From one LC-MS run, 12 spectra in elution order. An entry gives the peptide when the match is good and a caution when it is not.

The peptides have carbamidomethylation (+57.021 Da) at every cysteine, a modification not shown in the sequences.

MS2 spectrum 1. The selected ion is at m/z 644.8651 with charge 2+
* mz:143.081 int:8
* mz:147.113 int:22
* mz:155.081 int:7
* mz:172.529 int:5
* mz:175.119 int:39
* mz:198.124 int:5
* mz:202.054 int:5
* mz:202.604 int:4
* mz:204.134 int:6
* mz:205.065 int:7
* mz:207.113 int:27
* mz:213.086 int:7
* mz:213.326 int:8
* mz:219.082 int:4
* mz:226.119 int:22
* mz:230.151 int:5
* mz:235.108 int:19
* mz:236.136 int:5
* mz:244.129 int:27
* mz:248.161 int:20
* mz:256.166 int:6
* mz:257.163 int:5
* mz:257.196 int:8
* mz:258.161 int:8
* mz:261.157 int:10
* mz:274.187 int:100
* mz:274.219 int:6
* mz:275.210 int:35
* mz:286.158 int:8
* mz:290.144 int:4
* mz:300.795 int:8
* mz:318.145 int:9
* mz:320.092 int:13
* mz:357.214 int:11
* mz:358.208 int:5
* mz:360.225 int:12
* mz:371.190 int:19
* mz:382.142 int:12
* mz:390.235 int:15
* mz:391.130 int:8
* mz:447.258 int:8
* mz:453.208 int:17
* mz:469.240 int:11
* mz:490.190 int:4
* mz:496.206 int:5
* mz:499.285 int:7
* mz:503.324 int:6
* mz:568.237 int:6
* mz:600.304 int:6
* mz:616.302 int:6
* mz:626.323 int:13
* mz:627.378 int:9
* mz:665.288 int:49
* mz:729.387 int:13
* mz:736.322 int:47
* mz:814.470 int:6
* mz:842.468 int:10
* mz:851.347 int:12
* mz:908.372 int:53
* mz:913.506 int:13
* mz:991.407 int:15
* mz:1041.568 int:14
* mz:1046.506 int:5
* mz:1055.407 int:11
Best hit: TRTEQLIAQTK
Conf.: 90%
Backbone bonds with an ion: 7 of 10; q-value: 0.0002; Neutral mass: 1287.716 Da; Order taken from the database: T1-R2, T3-Q5
Fragment matches: 147.11: y1; 248.16: y2; 1041.57: b9; 729.39: b6; 913.51: b8; 842.47: b7; 447.26: y4; 258.16: b2; 616.30: b5; 358.21: y3-H2O; 230.15: y2-H2O

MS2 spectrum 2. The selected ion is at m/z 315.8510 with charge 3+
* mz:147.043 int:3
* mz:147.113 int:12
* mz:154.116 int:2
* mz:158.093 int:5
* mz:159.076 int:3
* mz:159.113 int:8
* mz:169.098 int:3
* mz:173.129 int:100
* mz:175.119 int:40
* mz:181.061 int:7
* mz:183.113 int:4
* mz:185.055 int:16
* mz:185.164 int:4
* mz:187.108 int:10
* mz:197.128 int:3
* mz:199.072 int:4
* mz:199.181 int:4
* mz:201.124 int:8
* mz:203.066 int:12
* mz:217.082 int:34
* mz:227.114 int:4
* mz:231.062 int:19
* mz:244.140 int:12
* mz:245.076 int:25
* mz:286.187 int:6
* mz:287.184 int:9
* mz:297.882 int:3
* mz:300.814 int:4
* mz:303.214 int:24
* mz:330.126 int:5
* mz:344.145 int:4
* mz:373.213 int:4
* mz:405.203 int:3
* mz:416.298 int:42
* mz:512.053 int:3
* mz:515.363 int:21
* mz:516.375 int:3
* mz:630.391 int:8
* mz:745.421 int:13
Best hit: SIDDVIKR
Conf.: 99%
Backbone bonds with an ion: 6 of 7; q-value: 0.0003; Neutral mass: 944.531 Da; Order taken from the database: S1-I2
Fragment matches: 173.13: a2; 416.30: y3; 175.12: y1; 303.21: y2; 515.36: y4; 231.06: internal DD; 745.42: y6; 203.07: internal DD-CO; 630.39: y5; 201.12: b2; 286.19: y2-NH3; 158.09: y1-NH3; 344.15: internal IDD; 373.21: y6(2+); 183.11: b2-H2O

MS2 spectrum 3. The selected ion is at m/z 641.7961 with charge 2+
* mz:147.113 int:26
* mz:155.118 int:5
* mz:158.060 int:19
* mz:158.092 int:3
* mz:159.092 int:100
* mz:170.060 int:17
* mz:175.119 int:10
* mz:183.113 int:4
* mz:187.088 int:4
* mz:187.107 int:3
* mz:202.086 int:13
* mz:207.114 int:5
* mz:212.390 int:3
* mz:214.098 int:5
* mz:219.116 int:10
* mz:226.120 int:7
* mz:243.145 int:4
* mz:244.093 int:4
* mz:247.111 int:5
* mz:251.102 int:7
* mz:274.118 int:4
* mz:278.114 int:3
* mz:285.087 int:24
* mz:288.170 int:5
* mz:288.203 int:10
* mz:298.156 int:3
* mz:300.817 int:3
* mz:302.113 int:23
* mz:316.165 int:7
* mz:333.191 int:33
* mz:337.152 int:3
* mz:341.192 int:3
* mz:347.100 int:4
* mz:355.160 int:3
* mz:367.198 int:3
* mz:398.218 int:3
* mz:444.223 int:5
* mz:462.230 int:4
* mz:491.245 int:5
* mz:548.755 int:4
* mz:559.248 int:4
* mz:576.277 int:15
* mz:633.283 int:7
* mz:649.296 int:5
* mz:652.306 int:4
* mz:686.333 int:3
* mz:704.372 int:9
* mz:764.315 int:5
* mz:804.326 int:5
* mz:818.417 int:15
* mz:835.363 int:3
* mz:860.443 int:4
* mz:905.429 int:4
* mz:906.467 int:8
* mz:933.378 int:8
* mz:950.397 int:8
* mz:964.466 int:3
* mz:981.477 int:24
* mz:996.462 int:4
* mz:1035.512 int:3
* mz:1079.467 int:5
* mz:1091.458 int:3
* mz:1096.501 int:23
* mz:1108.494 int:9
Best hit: WDYNKNEWK
Conf.: 99%
Backbone bonds with an ion: 8 of 8; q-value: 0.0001; Neutral mass: 1281.578 Da; Order taken from the database: none
Fragment matches: 159.09: imm(W); 333.19: y2; 147.11: y1; 981.48: y7; 1096.50: y8; 302.11: b2; 576.28: y4; 818.42: y6; 704.37: y5; 933.38: b7-NH3; 950.40: b7; 633.28: parent-NH3(2+); 316.17: y2-NH3; 804.33: b6-NH3; 491.25: y7(2+); 444.22: y3-H2O; 1079.47: y8-NH3; 243.15: internal NK; 462.23: y3; 244.09: internal NE; 559.25: y4-NH3; 548.76: y8(2+); 274.12: a2; 278.11: internal YN

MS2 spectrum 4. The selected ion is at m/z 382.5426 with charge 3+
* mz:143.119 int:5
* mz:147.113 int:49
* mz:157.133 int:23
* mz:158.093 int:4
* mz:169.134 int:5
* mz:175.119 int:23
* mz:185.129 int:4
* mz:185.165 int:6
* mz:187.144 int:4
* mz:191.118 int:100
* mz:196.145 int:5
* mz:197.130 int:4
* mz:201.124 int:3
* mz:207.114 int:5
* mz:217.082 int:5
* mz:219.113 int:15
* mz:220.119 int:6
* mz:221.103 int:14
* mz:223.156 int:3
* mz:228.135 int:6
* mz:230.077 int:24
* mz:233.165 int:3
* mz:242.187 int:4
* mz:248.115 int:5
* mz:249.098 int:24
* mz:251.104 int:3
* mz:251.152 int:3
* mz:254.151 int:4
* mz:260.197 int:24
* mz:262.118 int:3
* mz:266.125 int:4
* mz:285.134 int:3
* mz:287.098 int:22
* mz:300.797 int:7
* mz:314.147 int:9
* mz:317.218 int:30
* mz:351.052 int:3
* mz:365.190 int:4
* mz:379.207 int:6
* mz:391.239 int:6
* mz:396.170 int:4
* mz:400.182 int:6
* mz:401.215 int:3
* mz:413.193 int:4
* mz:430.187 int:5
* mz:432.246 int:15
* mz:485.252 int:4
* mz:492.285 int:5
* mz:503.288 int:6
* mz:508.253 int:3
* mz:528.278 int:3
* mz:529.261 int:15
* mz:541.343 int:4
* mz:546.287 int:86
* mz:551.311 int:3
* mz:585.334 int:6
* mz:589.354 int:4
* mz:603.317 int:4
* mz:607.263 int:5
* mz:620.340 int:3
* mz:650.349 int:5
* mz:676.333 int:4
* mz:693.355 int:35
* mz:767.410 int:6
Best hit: LQHFQTMLK
Conf.: 90%
Backbone bonds with an ion: 6 of 8; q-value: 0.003; Neutral mass: 1144.606 Da; Order taken from the database: L1-H3
Fragment matches: 147.11: y1; 260.20: y2; 767.41: y6; 391.24: y3; 379.21: b3; 492.29: y4; 603.32: y5-NH3; 242.19: y2-H2O; 508.25: y8-NH3(2+); 620.34: y5

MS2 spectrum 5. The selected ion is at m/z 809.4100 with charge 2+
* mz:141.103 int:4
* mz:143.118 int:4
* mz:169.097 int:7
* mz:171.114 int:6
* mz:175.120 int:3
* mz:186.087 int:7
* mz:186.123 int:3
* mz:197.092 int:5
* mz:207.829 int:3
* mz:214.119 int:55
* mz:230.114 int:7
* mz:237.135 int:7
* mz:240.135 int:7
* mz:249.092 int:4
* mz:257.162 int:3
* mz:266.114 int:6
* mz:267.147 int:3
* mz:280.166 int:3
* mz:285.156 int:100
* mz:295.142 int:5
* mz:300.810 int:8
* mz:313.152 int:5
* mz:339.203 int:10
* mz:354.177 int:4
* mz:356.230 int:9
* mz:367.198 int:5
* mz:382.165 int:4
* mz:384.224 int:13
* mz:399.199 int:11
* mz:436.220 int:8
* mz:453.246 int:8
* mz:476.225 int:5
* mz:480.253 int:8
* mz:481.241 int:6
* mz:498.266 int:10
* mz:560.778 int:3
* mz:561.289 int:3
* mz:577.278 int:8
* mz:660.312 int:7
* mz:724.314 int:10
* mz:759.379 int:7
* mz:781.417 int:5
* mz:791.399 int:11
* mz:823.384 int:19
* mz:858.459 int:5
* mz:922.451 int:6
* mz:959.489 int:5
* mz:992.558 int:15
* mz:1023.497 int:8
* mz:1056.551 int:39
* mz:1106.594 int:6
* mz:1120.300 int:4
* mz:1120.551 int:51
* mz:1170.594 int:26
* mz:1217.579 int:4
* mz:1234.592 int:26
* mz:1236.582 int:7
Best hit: VNAVNPTVVM[Oxidation]TPM[Oxidation]GR
Conf.: 99%
Backbone bonds with an ion: 11 of 14; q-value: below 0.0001; Neutral mass: 1616.805 Da; Order taken from the database: V1-N2, P12-G14
Fragment matches: 285.16: b3; 214.12: b2; 1120.55: y10; 1056.55: y10-CH4SO; 1170.59: y11-CH4SO; 1234.59: y11; 823.38: y7; 384.22: b4; 399.20: internal NAVN; 724.31: y6; 498.27: b5; 356.23: a4; 577.28: y5; 1023.50: y9; 480.25: b5-H2O; 759.38: y7-CH4SO; 660.31: y6-CH4SO; 186.09: internal NA; 922.45: y8; 481.24: b5-NH3; 171.11: internal AV; 476.23: y4; 313.15: internal NPT; 295.14: internal NPT-H2O; 367.20: b4-NH3; 197.09: b2-NH3; 143.12: internal AV-CO; 249.09: internal M[Oxidation]T; 1217.58: y11-NH3; 267.15: b3-H2O; 560.78: y10(2+); 257.16: a3; 186.12: a2; 175.12: y1

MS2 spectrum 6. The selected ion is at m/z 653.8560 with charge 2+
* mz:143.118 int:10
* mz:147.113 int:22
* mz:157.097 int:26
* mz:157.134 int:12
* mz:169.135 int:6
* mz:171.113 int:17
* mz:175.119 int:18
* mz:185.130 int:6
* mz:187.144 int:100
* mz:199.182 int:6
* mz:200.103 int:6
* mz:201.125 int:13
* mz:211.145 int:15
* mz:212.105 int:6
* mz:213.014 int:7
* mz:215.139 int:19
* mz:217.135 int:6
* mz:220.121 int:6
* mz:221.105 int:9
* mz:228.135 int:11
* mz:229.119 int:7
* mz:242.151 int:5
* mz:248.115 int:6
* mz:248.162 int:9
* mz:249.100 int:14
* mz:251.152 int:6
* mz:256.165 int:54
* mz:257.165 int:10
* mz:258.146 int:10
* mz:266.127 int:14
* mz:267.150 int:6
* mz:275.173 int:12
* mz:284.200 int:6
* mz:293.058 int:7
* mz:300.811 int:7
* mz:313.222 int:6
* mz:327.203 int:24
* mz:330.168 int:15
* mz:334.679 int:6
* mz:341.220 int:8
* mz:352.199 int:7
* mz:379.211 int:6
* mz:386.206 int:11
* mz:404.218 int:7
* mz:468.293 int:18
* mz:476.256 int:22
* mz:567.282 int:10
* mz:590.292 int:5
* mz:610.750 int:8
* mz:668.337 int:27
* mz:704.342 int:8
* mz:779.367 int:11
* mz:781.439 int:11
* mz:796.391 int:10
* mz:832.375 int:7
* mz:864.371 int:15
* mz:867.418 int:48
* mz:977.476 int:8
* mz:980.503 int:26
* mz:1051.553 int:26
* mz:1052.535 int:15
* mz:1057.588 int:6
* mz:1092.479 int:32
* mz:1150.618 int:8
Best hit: GVVALAQTYEQK
Conf.: 99%
Backbone bonds with an ion: 10 of 11; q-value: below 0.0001; Neutral mass: 1305.697 Da; Order taken from the database: G1-V2
Fragment matches: 256.17: b3; 867.42: y7; 668.34: y5; 1051.55: y9; 980.50: y8; 157.10: b2; 327.20: b4; 147.11: y1; 275.17: y2; 386.21: y3-H2O; 779.37: y6-NH3; 796.39: y6; 258.15: y2-NH3; 567.28: y4; 1150.62: y10; 404.22: y3; 284.20: internal VAL
Further peaks fit a co-eluting peptide: TIDLCNNPMTK, 2+, precursor 653.81. Ions: 215.14: b2; 248.16: y2; 330.17: b3; 476.26: y4; 704.34: y6; 864.37: y7

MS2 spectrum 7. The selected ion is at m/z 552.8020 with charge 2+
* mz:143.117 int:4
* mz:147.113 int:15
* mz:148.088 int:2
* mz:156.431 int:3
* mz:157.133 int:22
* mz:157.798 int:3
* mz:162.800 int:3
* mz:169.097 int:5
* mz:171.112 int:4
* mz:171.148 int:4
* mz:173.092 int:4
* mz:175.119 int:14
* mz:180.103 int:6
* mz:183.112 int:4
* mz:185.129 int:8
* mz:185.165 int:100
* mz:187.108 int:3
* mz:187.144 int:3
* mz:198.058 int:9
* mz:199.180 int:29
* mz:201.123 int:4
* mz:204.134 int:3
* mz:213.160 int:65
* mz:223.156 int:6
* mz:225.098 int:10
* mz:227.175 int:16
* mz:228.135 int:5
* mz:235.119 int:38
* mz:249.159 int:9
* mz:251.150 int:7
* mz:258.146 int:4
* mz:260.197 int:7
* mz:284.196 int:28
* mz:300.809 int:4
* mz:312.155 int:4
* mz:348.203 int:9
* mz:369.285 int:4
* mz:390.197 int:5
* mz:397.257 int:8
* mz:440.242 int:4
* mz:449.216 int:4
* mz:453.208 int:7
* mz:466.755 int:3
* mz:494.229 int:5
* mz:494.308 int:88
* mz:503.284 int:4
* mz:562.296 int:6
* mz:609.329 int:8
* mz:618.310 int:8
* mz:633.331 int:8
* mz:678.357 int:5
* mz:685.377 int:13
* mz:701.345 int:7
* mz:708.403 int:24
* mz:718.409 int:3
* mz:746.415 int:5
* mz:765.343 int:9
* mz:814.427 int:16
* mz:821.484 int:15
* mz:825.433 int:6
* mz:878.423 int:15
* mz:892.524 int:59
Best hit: ILLM[Oxidation]DLNEK
Conf.: 90%
Backbone bonds with an ion: 6 of 8; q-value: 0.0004; Neutral mass: 1103.589 Da; Order taken from the database: N7-E8
Fragment matches: 199.18: a2; 227.18: b2; 814.43: y7-CH4SO; 878.42: y7; 147.11: y1; 765.34: y6; 618.31: y5; 701.35: y6-CH4SO; 390.20: y3; 503.28: y4; 258.15: y2-H2O
Further peaks fit a co-eluting peptide: LVAIVDPHIK, 2+, precursor 552.84. Ions: 213.16: b2; 260.20: y2; 284.20: b3; 397.26: y3; 494.31: y4; 609.33: y5; 708.40: y6; 821.48: y7; 892.52: y8

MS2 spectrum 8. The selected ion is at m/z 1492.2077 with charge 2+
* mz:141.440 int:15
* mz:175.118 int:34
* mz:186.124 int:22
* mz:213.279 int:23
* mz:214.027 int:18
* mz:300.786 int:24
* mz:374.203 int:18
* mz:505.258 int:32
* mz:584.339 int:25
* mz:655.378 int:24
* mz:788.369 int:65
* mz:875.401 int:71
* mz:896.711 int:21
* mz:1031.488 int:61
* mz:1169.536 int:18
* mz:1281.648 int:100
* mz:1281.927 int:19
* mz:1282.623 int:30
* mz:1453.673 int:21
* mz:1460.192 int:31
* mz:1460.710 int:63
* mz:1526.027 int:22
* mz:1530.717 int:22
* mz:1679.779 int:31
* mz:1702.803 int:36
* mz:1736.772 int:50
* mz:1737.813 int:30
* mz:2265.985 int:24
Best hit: TSGKPIAATM[Oxidation]CIGPEGDLHGVSPGECAVR
Conf.: 90%
Backbone bonds with an ion: 12 of 28; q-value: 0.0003; Neutral mass: 2982.401 Da; Order taken from the database: T1-K4, P5-I6, A8-I12, P14-E15, G16-D17, L18-H19, G20-V21, P23-E25, C26-V28
Fragment matches: 1281.65: y12; 875.40: y8; 788.37: y7; 1031.49: y10; 1736.77: y17; 1702.80: b17; 175.12: y1; 505.26: y4; 1679.78: y16; 584.34: b6; 655.38: b7; 1530.72: b15; 186.12: internal GK; 1453.67: y14; 374.20: b4

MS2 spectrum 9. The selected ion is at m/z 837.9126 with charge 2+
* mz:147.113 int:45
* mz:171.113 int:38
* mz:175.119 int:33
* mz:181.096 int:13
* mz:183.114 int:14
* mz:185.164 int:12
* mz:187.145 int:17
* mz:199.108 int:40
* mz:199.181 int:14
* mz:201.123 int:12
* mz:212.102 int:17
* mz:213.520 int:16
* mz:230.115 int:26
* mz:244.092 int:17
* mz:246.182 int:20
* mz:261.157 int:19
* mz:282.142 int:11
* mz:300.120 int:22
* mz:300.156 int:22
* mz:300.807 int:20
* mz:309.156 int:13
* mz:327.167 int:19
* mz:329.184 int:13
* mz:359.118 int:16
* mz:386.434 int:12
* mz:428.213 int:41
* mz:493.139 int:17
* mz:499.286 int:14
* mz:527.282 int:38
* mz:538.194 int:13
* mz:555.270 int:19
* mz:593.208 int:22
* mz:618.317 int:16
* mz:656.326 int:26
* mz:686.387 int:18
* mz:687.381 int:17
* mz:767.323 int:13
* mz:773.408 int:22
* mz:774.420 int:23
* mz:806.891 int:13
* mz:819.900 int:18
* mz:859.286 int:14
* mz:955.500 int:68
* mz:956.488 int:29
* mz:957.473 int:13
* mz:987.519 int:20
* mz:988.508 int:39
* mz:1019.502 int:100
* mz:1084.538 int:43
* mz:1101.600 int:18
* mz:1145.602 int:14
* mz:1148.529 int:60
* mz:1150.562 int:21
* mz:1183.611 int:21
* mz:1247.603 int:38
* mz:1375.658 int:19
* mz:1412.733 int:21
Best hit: TPTQVEPLNM[Oxidation]EIMR
Conf.: 60%
Other possibilities: TPTQVEPLNMEIM[Oxidation]R (30%)
Localization is not certain.
Neutral mass: 1673.811 Da
Fragment matches under the best match: 1019.50: y8; 955.50: y8-CH4SO; 428.21: b4; 199.11: b2; 527.28: b5; 1247.60: y10; 171.11: a2; 175.12: y1; 656.33: b6; 300.16: b3; 1183.61: y10-CH4SO; 327.17: internal PTQ; 499.29: a5; 181.10: b2-H2O; 309.16: internal PTQ-H2O; 329.18: internal TQV; 282.14: b3-H2O

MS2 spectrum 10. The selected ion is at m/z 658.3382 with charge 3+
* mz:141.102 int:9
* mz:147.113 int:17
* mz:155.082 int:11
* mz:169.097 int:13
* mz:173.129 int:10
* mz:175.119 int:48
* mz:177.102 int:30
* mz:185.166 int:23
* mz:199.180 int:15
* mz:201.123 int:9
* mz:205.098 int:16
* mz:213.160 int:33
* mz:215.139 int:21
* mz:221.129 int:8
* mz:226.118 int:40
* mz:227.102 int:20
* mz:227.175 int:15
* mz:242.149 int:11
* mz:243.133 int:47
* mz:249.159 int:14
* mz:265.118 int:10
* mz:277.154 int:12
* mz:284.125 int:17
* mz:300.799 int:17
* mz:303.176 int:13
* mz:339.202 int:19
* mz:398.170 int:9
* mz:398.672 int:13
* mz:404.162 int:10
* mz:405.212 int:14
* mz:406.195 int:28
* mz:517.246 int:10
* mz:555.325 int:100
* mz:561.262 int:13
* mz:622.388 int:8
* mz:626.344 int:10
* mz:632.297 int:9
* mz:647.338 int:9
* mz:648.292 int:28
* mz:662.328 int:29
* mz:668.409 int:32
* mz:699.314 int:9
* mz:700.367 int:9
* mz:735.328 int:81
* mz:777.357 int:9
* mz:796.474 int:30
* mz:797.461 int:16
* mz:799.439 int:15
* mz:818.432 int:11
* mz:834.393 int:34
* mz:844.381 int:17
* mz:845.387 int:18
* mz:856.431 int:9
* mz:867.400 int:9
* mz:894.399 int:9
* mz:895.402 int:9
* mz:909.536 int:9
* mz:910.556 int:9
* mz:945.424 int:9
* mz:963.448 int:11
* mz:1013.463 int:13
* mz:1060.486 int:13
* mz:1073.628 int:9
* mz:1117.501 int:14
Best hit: VLAPQISFGPEVSSEEQR
Conf.: 99%
Backbone bonds with an ion: 11 of 17; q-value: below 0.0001; Neutral mass: 1971.993 Da; Order taken from the database: V1-L2, A3-I6, S7-F8
Fragment matches: 735.33: y6; 175.12: y1; 834.39: y7; 213.16: b2; 648.29: y5; 185.17: a2; 339.20: internal PQI; 284.13: internal GPE; 405.21: internal ISFG; 1117.50: y10; 561.26: y4; 1060.49: y9; 303.18: y2; 963.45: y8; 945.42: y8-H2O; 622.39: b6
Further peaks fit a co-eluting peptide: LEYLQIPPVSR, 2+, precursor 657.87. Ions: 243.13: b2; 406.20: b3; 555.33: y5; 647.34: b5; 668.41: y6

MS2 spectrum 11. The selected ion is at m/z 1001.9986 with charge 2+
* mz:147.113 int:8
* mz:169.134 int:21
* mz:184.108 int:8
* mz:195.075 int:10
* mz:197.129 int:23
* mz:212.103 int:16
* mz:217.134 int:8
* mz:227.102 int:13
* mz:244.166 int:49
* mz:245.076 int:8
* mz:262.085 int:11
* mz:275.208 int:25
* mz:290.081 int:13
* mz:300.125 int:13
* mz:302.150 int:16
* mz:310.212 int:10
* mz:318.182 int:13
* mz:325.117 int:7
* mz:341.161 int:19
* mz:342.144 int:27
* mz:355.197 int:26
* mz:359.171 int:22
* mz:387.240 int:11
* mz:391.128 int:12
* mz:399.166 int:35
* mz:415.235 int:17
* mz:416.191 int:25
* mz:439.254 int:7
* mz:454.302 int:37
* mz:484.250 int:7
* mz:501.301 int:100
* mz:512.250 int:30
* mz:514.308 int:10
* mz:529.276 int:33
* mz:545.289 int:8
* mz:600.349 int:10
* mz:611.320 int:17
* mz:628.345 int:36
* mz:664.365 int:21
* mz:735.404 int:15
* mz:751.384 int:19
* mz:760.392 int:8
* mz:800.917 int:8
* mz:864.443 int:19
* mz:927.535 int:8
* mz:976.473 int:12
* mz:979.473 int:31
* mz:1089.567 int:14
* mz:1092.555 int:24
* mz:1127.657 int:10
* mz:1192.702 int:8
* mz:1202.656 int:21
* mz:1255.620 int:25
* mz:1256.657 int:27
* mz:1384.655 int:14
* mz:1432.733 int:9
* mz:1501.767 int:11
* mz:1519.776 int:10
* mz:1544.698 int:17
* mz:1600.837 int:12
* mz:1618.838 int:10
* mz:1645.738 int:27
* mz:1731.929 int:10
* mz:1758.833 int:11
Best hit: GTDECAIESIAM[Oxidation]AAIPIPK
Conf.: 90%
Backbone bonds with an ion: 6 of 18; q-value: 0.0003; Neutral mass: 2001.983 Da; Order taken from the database: G1-E4, C5-E8, S9-I10, A11-I15, P16-I17
Fragment matches: 244.17: y2; 454.30: y4; 1600.84: y15; 1127.66: y11; 147.11: y1; 800.92: y15(2+); 927.54: y9

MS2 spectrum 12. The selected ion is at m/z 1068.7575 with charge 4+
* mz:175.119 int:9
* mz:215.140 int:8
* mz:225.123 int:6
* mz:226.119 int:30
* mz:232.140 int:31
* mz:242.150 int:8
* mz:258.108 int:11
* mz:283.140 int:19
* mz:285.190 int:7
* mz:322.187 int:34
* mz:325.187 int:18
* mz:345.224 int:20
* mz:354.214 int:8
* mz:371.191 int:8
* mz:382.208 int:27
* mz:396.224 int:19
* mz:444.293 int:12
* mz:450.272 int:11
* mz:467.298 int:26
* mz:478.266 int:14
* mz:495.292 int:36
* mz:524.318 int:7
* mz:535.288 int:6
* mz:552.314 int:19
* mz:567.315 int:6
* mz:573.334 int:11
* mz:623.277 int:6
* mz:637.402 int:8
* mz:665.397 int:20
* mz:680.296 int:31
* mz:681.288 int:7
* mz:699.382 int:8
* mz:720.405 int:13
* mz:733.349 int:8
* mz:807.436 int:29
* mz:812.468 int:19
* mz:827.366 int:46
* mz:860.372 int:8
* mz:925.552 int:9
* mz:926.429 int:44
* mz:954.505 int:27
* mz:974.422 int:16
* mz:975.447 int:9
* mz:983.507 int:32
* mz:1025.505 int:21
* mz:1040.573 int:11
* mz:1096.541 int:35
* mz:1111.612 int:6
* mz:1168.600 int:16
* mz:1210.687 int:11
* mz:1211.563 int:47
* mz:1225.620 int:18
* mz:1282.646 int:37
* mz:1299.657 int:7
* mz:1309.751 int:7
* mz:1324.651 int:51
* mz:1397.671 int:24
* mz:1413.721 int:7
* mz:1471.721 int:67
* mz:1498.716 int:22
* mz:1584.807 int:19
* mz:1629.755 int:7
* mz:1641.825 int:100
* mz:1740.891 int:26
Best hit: ELGATDCINPQDYTKPIQEVLQEMTDGGVDFSFEVIGR
Conf.: 90%
Backbone bonds with an ion: 16 of 37; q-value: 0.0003; Neutral mass: 4271.001 Da; Order taken from the database: E1-A4, T5-N9, P10-E23, V29-D30
Fragment matches: 1282.65: y12; 232.14: y2; 807.44: y7; 954.51: y8; 467.30: internal KPIQ; 1397.67: y13; 1498.72: y14; 345.22: y3; 1225.62: y11; 325.19: internal INP; 974.42: b9; 1168.60: y10; 720.41: y6; 444.29: y4; 573.33: y5; 175.12: y1; 242.15: internal LGA; 371.19: b4; 733.35: internal PQDYTK; 215.14: a2; 1629.76: y15; 567.32: internal PIQEV; 225.12: b2-H2O

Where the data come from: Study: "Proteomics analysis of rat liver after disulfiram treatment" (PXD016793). Sample source (organism): Rattus norvegicus. Liver homogenized in sodium deoxycholate buffer, reduced/alkylated (TCEP, chloroacetamide), trypsin digested, SDB-RPS StageTip cleanup; nanoLC C18 120 min gradient, Q Exactive HF-X DDA top20 HCD positive mode; MaxQuant LFQ. Sample conditions: strain: Sprague-Dawley; material: liver; treatment: disulfiram; dose: 100 mg/kg body weight; medium: standard diet; time: 12 weeks. Enzymatic digestion was performed using trypsin. Fragmentation | HCD.